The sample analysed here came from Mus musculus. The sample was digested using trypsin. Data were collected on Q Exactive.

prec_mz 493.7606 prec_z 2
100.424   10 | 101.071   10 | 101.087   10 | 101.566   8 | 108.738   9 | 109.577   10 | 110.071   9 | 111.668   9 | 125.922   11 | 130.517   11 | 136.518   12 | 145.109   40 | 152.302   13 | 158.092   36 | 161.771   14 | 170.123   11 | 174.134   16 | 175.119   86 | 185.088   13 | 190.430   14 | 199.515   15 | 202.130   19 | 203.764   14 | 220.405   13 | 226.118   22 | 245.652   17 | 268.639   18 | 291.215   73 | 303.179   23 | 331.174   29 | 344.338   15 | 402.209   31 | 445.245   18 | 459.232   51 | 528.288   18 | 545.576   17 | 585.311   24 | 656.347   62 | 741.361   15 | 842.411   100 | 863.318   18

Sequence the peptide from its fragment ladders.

The precursor at m/z 493.7606 with charge 2+ has a neutral mass of 985.507 Da.

y ions: C-terminus first, starting mass water plus a proton (19.018):
y1 175.119: +156.101 = R
y 303.179: +128.060 = a gap (could be Q, or A + G, in either order)
y 528.288: +225.109 = a gap (could be P + Q, in either order)
y 585.311: +57.023 = G
y 656.347: +71.036 = A
From the final y ion to the full peptide (MH+): 330.17 = a gap (could be W, or A + D, or E + G, after taking off the terminal +144.10, in either order)

The b ladder begins at 1.007 (a proton) and is read from the N-terminus:
b1 202.130: +201.123 = G with the terminal +144.10
b2 331.174: +129.044 = E
b3 402.209: +71.035 = A
b4 459.232: +57.023 = G
b 741.361: +282.129 = an unassigned stretch
Final b -> MH+ less water: 227.14 = a gap (could be A + R, or L/I + N, or Q + V, in either order)

Joining the ladders at b 741.361 and y 303.179: 57.02 = G
Joining the ladders at b 741.361 and y 175.119: 71.04 = A

Together the steps give (+144.10)-GEAG[225.109 Da]GAR, with each open stretch written as its mass.

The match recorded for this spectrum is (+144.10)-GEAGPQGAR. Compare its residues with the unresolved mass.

Gap 225.109 -> PQ (225.111)
Whole peptide: calculated 985.506 Da, measured 985.507.

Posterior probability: 99%
Assigned peaks: 175.119 (y1) | 303.179 (y3) | 528.288 (y5) | 585.311 (y6) | 656.347 (y7) | 202.130 (b1) | 331.174 (b2) | 402.209 (b3) | 459.232 (b4) | 741.361 (b7) | 158.092 (y1-NH3) | 174.134 (a1) | 226.118 (internal-PQ) | 101.071 (Imm-Q) | 145.109 (cleaved tag)